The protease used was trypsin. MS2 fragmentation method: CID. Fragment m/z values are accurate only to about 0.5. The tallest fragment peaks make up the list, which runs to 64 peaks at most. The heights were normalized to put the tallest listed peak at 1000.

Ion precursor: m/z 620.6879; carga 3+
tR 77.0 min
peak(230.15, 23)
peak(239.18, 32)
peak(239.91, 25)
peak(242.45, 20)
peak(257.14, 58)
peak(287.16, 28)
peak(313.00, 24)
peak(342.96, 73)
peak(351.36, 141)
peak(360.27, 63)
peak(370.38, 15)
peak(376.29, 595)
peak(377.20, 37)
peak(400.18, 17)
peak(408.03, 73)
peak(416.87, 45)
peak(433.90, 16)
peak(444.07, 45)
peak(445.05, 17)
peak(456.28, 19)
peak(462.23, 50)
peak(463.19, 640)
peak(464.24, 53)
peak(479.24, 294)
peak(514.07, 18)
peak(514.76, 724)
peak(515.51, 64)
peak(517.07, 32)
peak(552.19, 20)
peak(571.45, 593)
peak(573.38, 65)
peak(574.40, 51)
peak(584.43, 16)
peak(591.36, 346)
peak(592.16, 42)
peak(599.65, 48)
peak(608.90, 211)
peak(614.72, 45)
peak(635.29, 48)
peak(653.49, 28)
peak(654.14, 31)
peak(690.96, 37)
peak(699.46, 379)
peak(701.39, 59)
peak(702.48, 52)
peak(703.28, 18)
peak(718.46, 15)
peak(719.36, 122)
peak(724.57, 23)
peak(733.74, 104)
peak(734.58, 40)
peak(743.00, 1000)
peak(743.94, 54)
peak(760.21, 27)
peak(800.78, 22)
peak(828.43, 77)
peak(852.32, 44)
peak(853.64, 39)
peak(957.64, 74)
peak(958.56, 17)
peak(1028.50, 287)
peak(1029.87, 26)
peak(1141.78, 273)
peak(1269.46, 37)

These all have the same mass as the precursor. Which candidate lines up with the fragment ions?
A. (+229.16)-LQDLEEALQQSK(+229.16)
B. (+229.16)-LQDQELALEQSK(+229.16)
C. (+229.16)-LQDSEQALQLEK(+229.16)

Choice A, (+229.16)-LQDLEEALQQSK(+229.16). The b and y ion matches total 14 for A, 8 for B and 2 for C.

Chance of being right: 99%
Peak assignments:
y1	376.29
y2	463.19
y3	591.36
y4	719.36
y4^2	360.27
y5^2	416.87
b5	828.43
b6^2	479.24
b7	1028.50
b7^2	514.76
b8	1141.78
b8^2	571.45
b9^2	635.29
b11^2	743.00
y3-H2O	573.38
y4-H2O	701.39
y4-H2O^2	351.36
b11-H2O^2	733.74
b10^2 or b4	699.46
y1 M+1	377.20
y2 M+1	464.24
y3 M+1	592.16